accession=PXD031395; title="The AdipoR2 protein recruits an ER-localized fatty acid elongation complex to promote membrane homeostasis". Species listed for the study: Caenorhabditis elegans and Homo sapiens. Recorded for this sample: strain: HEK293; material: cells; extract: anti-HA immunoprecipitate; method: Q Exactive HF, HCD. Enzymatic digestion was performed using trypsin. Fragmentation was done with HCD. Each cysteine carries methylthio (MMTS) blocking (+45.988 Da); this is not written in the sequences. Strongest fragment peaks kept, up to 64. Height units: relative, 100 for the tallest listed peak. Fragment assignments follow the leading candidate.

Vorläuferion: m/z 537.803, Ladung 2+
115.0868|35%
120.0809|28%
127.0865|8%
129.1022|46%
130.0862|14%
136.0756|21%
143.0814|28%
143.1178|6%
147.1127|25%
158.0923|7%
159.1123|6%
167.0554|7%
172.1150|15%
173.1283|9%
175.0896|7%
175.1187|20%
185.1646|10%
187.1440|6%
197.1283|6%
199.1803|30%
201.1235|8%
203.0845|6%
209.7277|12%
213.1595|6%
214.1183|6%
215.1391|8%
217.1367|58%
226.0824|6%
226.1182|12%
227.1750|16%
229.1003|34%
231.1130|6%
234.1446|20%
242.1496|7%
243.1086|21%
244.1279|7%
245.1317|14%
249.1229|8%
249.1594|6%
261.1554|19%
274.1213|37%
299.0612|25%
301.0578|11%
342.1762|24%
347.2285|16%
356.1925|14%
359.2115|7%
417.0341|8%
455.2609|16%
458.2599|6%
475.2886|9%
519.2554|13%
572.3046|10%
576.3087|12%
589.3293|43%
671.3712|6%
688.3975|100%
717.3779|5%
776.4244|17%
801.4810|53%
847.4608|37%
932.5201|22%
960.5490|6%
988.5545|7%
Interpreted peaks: 147.1127: y1 +K, 234.1446: y2 +S, 347.2285: y3 +L, 475.2886: y4 +Q, 589.3293: y5 +N, 688.3975: y6 +V, 801.4810: y7 +I, 932.5201: y8 +M, 143.0814: b2 +AA, 274.1213: b3 +M, 129.1022: y1-H2O, 130.0862: y1-NH3, 458.2599: y4-NH3, 572.3046: y5-NH3, 671.3712: y6-NH3, 115.0868: a2, 342.1762: internal VNQ, 356.1925: internal NQL, 455.2609: internal IVNQ
Call: AAMIVNQLSK [very strong, 99%]
Modifications: none
Chemical formula: C46H83N13O14S
Calculated mass: 1073.5903 Da
Matched intensity: 47%
Backbone bonds with an ion: 8 of 9
Precursor neutral mass: 1073.591 Da
Stretches of unproven order: none